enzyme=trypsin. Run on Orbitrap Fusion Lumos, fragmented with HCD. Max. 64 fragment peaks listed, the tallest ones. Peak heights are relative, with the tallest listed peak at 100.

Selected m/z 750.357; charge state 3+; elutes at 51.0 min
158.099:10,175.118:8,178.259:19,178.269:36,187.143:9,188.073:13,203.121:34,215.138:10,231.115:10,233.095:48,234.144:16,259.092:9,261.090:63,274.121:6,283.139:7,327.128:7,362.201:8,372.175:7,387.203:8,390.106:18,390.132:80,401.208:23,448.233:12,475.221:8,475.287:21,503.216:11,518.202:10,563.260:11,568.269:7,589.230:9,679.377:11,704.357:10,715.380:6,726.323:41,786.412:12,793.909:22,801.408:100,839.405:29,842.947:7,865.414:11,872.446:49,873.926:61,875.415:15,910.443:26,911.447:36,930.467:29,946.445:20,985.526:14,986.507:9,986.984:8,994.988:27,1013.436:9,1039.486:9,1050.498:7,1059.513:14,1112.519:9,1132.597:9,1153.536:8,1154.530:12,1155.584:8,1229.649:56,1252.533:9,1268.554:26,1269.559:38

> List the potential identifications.
MEEIC[+57.0215]GGDKPFLAPNDLQSK
How sure: firm

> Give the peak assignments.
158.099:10 [n/a],175.118:8 [n/a],178.259:19 [n/a],178.269:36 [n/a],187.143:9 [n/a],188.073:13 [n/a],203.121:34 [n/a],215.138:10 [n/a],231.115:10 [n/a],233.095:48 [a2],234.144:16 [y2],259.092:9 [internal-EE],261.090:63 [b2],274.121:6 [internal-IC[+57.0215]],283.139:7 [internal-APN],327.128:7 [internal-PND],362.201:8 [y3],372.175:7 [internal-EEI],387.203:8 [n/a],390.106:18 [internal-C[+57.0215]GGD],390.132:80 [b3],401.208:23 [y7^2],448.233:12 [n/a],475.221:8 [a4],475.287:21 [y4],503.216:11 [b4],518.202:10 [n/a],563.260:11 [n/a],568.269:7 [internal-PNDLQ],589.230:9 [n/a],679.377:11 [y12^2],704.357:10 [y6],715.380:6 [n/a],726.323:41 [n/a],786.412:12 [n/a],793.909:22 [y15^2],801.408:100 [y7],839.405:29 [n/a],842.947:7 [n/a],865.414:11 [y16-NH3^2],872.446:49 [y8],873.926:61 [y16^2],875.415:15 [n/a],910.443:26 [n/a],911.447:36 [n/a],930.467:29 [y17^2],946.445:20 [n/a],985.526:14 [y9],986.507:9 [n/a],986.984:8 [n/a],994.988:27 [y18^2],1013.436:9 [n/a],1039.486:9 [n/a],1050.498:7 [y19-H2O^2],1059.513:14 [y19^2],1112.519:9 [n/a],1132.597:9 [y10],1153.536:8 [n/a],1154.530:12 [n/a],1155.584:8 [n/a],1229.649:56 [y11],1252.533:9 [n/a],1268.554:26 [n/a],1269.559:38 [n/a]

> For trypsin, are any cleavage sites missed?
The peptide contains none.